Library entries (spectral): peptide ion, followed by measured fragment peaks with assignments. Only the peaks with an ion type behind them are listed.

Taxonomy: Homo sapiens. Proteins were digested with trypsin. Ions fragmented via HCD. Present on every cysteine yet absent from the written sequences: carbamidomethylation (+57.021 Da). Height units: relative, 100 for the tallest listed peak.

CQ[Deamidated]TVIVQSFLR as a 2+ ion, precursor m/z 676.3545
173.1286	14	internal TV-CO
175.1191	14	y1
185.1641	3	internal VI-CO
201.1232	23	internal TV
213.1597	3	internal VI
228.1339	3	internal VQ
272.0694	11	b2-H2O
273.0524	6	b2-NH3
290.0803	40	b2
314.2060	4	internal TVI
373.1179	38	b3-H2O
391.1277	16	b3
435.2737	3	y3
472.1849	26	b4-H2O
473.1744	3	b4-NH3
490.1975	5	b4
522.3035	12	y4
650.3596	37	y5
749.4314	69	y6
862.5141	100	y7
961.5806	50	y8
1062.6301	90	y9
Match probability: 99%

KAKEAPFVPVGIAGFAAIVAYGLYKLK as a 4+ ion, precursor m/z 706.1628
120.0811	23	Imm-F
129.1023	23	y1-H2O
136.0756	13	Imm-Y
147.1124	5	y1
169.1335	39	internal VP-CO
197.1282	24	internal VP
217.1338	10	internal PF-CO
245.1280	13	internal PF
254.1495	15	internal PVG
344.1960	8	internal PFV
347.1721	5	internal AGFA
367.2342	11	internal PVGI
386.7200	19	b7 2+
388.2910	6	y3
436.2545	35	b8 2+
438.2689	9	internal PVGIA
484.7819	17	b9 2+
528.3152	14	b5
534.3170	9	b10 2+
551.3550	7	y4
651.0521	36	y19 3+
651.3857	62	y19 3+ isotope
655.3911	6	y12 2+
721.4612	19	y6
757.4449	12	y14 2+
757.9424	14	y14 2+ isotope
772.4329	29	b7
792.9584	21	y15 2+
793.4620	25	y15 2+ isotope
843.5069	6	a8
849.5021	6	y16 2+
853.4828	6	b8-H2O
871.5035	100	b8
878.0139	49	y17 2+
884.5246	23	y7
927.5537	12	y18 2+
928.0502	16	y18 2+ isotope
955.5616	28	y8
976.0736	76	y19 2+
1054.6295	30	y9
1167.7094	15	y10
1238.7532	15	y11
1309.7804	11	y12
1584.9135	9	y15
Match probability: 99%

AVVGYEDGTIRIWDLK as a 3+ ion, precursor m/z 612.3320
102.0555	16	Imm-E
129.1022	52	y1-H2O
130.0865	21	y1-NH3
136.0756	73	Imm-Y
143.1178	100	a2
147.1126	40	y1
159.0914	17	Imm-W
171.1125	52	b2
242.1874	5	a3
260.1968	43	y2
673.3622	12	y11 2+
754.8906	7	y12 2+
783.4034	15	y13 2+
832.9269	6	y14 2+
1101.6440	15	y9
1216.6442	15	y10
1345.7025	12	y11
Match probability: 99%

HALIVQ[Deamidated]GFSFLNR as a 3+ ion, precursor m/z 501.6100
110.0722	16	Imm-H
120.0815	95	Imm-F
175.1204	12	y1
209.1051	30	b2
289.1642	8	y2
322.1894	32	b3
402.2470	40	y3
435.2721	80	b4
534.3448	18	b5
549.3174	44	y4
636.3514	100	y5
663.3793	9	b6
720.4076	15	b7
840.4371	34	y7
Match probability: 99%

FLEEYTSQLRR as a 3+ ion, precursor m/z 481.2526
102.0554	4	Imm-E
112.0873	3	Imm-R-NH3
120.0810	100	Imm-F
136.0758	17	Imm-Y
175.1190	16	y1
215.1392	4	internal LE-CO
231.0974	5	internal EE-CO
233.1647	37	a2
237.1227	2	internal YT-CO
241.0819	4	internal EE-H2O
243.1337	4	internal LE
247.1078	2	internal YT-H2O
259.0926	6	internal EE
261.1595	7	b2
265.1183	5	internal YT
314.1935	2	y2-NH3
330.2005	3	y5 2+
380.7246	5	y6 2+
427.2777	3	y3-NH3
453.2522	2	y7-H2O 2+
462.2565	20	y7 2+
517.7725	6	y8-H2O 2+
526.7780	25	y8 2+
555.3359	3	y4-NH3
582.2944	15	y9-H2O 2+
591.2991	71	y9 2+
642.3685	11	y5-NH3
647.8410	27	y10 2+
659.3928	2	y5
743.4162	10	y6-NH3
760.4443	2	y6
906.4800	7	y7-NH3
1035.5177	2	y8-NH3
Match probability: 99%